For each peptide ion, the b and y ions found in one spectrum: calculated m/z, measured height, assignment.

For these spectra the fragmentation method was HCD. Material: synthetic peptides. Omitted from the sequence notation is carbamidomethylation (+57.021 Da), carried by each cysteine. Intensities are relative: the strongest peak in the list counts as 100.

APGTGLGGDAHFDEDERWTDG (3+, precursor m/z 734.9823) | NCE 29
  [1706.668]=3 = y15
  [1477.598]=4 = y12
  [1406.561]=12 = y11
  [1269.502]=52 = y10
  [1122.433]=43 = y9
  [1066.451]=10 = y20++
  [1017.925]=100 = y19++
  [1007.406]=23 = y8
  [989.414]=34 = y18++
  [938.890]=68 = y17++
  [934.438]=5 = b11
  [910.380]=27 = y16++
  [878.364]=13 = y7
  [853.838]=75 = y15++
  [825.327]=14 = y14++
  [797.379]=12 = b10
  [796.816]=3 = y13++
  [763.337]=47 = y6
  [739.303]=48 = y12++
  [726.342]=23 = b9
  [720.805]=4 = b15++
  [703.784]=29 = y11++
  [634.294]=8 = y5
  [598.770]=5 = b13++
  [541.257]=3 = b12++
  [497.272]=9 = b6
  [478.193]=4 = y4
  [467.723]=16 = b11++
  [384.188]=4 = b5
  [327.166]=14 = b4
  [292.114]=3 = y3
  [226.119]=14 = b3
  [191.066]=3 = y2
  [169.097]=38 = b2

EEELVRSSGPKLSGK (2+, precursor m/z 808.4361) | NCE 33
  [1412.738]=6 = b13
  [1357.780]=3 = y13
  [1325.706]=25 = b12
  [1212.622]=63 = b11
  [1115.653]=11 = y11
  [1084.527]=6 = b10
  [1016.585]=10 = y10
  [987.474]=46 = b9
  [930.453]=15 = b8
  [860.484]=10 = y9
  [773.452]=6 = y8
  [756.389]=12 = b6
  [743.915]=19 = y14++
  [735.383]=22 = b14++
  [706.873]=33 = b13++
  [686.420]=6 = y7
  [679.394]=25 = y13++
  [663.357]=52 = b12++
  [629.398]=11 = y6
  [614.872]=16 = y12++
  [558.330]=4 = y11++
  [501.219]=10 = b4
  [404.250]=47 = y4
  [388.135]=26 = b3
  [291.166]=100 = y3
  [259.092]=19 = b2
  [204.134]=35 = y2
  [147.113]=16 = y1

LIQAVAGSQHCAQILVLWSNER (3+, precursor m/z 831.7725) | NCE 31
  [1488.763]=17 = y12
  [1236.615]=17 = b12
  [1134.071]=33 = y20++
  [1070.042]=71 = y19++
  [1034.523]=17 = y18++
  [1016.552]=71 = y8
  [984.989]=67 = y17++
  [949.471]=46 = y16++
  [903.468]=75 = y7
  [813.414]=42 = y13++
  [804.400]=100 = y6
  [739.383]=50 = b14++
  [691.316]=100 = y5
  [682.841]=50 = b13++
  [505.237]=50 = y4
  [426.271]=42 = b4
  [418.204]=8 = y3
  [355.234]=42 = b3
  [227.175]=33 = b2
  [175.119]=29 = y1

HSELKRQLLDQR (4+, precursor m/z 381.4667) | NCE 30
  [644.373]=1 = y5
  [610.841]=2 = b10++
  [553.327]=2 = b9++
  [531.289]=11 = y4
  [528.817]=9 = y8++
  [496.785]=18 = b8++
  [467.225]=2 = b4
  [464.770]=7 = y7++
  [462.600]=3 = y11+++
  [440.243]=9 = b7++
  [418.204]=52 = y3
  [407.563]=6 = b10+++
  [390.575]=7 = y9+++
  [376.214]=4 = b6++
  [354.141]=14 = b3
  [331.526]=6 = b8+++
  [303.178]=100 = y2
  [293.831]=3 = b7+++
  [225.098]=11 = b2
  [175.119]=10 = y1

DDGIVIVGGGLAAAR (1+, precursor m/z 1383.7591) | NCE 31
  [1268.732]=38 = y14
  [1153.705]=100 = y13
  [1138.610]=2 = b13
  [1067.573]=1 = b12
  [983.600]=2 = y11
  [884.531]=4 = y10
  [883.452]=4 = b10
  [771.447]=2 = y9
  [712.388]=3 = b7
  [672.379]=3 = y8
  [615.357]=3 = y7
  [613.319]=8 = b6
  [558.336]=2 = y6
  [500.235]=11 = b5
  [401.167]=8 = b4
  [388.230]=2 = y4
  [317.193]=3 = y3
  [246.156]=2 = y2
  [175.119]=14 = y1

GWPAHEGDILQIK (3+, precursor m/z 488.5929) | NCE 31
  [1123.611]=3 = y10
  [1052.573]=8 = y9
  [915.515]=27 = y8
  [786.472]=26 = y7
  [729.451]=3 = y6
  [614.424]=11 = y5
  [610.835]=100 = y11++
  [562.309]=23 = y10++
  [526.790]=86 = y9++
  [501.340]=14 = y4
  [388.255]=7 = y3
  [260.197]=17 = y2
  [244.108]=53 = b2
  [147.113]=14 = y1

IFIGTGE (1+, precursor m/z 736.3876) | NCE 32
  [623.304]=4 = y6
  [476.235]=19 = y5
  [431.265]=4 = b4
  [374.244]=4 = b3
  [363.151]=10 = y4
  [306.130]=12 = y3
  [261.160]=100 = b2
  [205.082]=23 = y2
  [148.060]=7 = y1

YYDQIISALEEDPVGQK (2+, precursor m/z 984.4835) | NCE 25
  [1641.833]=6 = y15
  [1636.774]=1 = b14
  [1526.806]=2 = y14
  [1440.653]=3 = b12
  [1398.747]=16 = y13
  [1325.626]=2 = b11
  [1285.663]=80 = y12
  [1196.583]=3 = b10
  [1172.579]=100 = y11
  [1085.547]=32 = y10
  [1067.541]=9 = b9
  [1014.510]=45 = y9
  [954.457]=12 = b8
  [901.426]=39 = y8
  [883.420]=9 = b7
  [796.388]=25 = b6
  [772.384]=19 = y7
  [763.907]=2 = y14++
  [683.304]=52 = b5
  [643.341]=16 = y6
  [570.219]=36 = b4
  [528.314]=42 = y5
  [442.161]=12 = b3
  [431.261]=1 = y4
  [332.193]=18 = y3
  [327.134]=14 = b2
  [275.171]=2 = y2
  [147.113]=5 = y1

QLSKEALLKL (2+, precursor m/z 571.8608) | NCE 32
  [1014.656]=6 = y9
  [901.572]=50 = y8
  [883.525]=26 = b8
  [814.540]=10 = y7
  [686.445]=9 = y6
  [657.357]=8 = b6
  [586.320]=3 = b5
  [557.402]=9 = y5
  [507.832]=5 = y9++
  [506.314]=18 = b9++
  [486.365]=5 = y4
  [457.277]=3 = b4
  [451.289]=7 = y8++
  [442.266]=7 = b8++
  [373.281]=14 = y3
  [329.182]=7 = b3
  [260.197]=100 = y2
  [242.150]=21 = b2
  [132.102]=12 = y1

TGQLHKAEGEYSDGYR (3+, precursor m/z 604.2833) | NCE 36
  [1274.565]=12 = y11
  [1146.470]=31 = y10
  [1075.433]=14 = y9
  [1051.517]=6 = b10
  [946.390]=30 = y8
  [922.474]=3 = b9
  [889.369]=8 = y7
  [865.453]=4 = b8
  [855.398]=3 = y15++
  [818.866]=2 = b15++
  [762.857]=4 = y13++
  [760.326]=54 = y6
  [736.410]=5 = b7
  [706.315]=19 = y12++
  [665.373]=6 = b6
  [637.786]=15 = y11++
  [597.263]=86 = y5
  [537.278]=11 = b5
  [526.262]=5 = b10++
  [510.231]=32 = y4
  [461.741]=4 = b9++
  [433.230]=3 = b8++
  [400.219]=4 = b4
  [395.204]=100 = y3
  [380.667]=2 = y6++
  [368.709]=4 = b7++
  [338.182]=3 = y2
  [287.135]=25 = b3
  [175.119]=19 = y1
  [159.076]=22 = b2

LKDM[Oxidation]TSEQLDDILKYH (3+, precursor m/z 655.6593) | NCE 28
  [1292.568]=10 = b11
  [1177.541]=3 = b10
  [1144.600]=3 = y9
  [1062.514]=4 = b9
  [1016.541]=19 = y8
  [949.430]=37 = b8
  [926.443]=6 = y15++
  [905.451]=16 = b15++
  [903.457]=54 = y7
  [862.396]=37 = y14++
  [821.371]=25 = b7
  [804.882]=8 = y13++
  [788.430]=23 = y6
  [731.365]=8 = y12++
  [692.328]=6 = b6
  [680.841]=6 = y11++
  [673.403]=14 = y5
  [646.787]=17 = b11++
  [637.325]=8 = y10++
  [605.296]=7 = b5
  [589.274]=7 = b10++
  [572.803]=5 = y9++
  [560.319]=47 = y4
  [531.760]=5 = b9++
  [508.774]=10 = y8++
  [504.249]=5 = b4
  [475.218]=15 = b8++
  [452.232]=15 = y7++
  [447.235]=28 = y3
  [411.189]=9 = b7++
  [394.719]=16 = y6++
  [357.213]=5 = b3
  [337.205]=10 = y5++
  [319.140]=32 = y2
  [280.663]=2 = y4++
  [242.186]=26 = b2
  [156.077]=100 = y1

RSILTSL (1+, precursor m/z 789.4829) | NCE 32
  [658.388]=100 = b6
  [571.356]=54 = b5
  [470.309]=37 = b4
  [357.224]=29 = b3
  [320.182]=27 = y3
  [244.140]=42 = b2
  [219.134]=27 = y2